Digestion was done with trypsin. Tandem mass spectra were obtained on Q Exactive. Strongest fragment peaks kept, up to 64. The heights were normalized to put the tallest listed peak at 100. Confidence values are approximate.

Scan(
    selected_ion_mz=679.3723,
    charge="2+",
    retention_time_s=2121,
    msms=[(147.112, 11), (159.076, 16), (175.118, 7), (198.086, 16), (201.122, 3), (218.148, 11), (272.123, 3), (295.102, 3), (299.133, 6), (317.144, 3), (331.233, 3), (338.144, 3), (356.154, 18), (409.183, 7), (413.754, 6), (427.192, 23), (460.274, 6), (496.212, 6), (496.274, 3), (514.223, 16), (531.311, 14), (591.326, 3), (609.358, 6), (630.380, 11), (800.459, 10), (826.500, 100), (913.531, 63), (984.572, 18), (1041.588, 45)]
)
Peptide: GTGTGASPVVAEIAK (0.99)
PTMs: none
Molecular formula: C58H100N16O21
Error: +3.8 ppm
Intensity explained: 91%
Cleavages seen: 11 of 14
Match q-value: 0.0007
Precursor neutral mass: 1356.730 Da
Fragment assignments:
147.112 → y1
159.076 → b2
198.086 → b3-H2O
201.122 → y2-NH3
218.148 → y2
299.133 → b4-H2O
317.144 → b4
331.233 → y3
356.154 → b5-H2O
413.754 → y8^2
427.192 → b6-H2O
460.274 → y4
496.274 → internal PVVAE
514.223 → b7-H2O
531.311 → y5
591.326 → y13-H2O^2
609.358 → internal PVVAEI
630.380 → y6
826.500 → y8
913.531 → y9
984.572 → y10
1041.588 → y11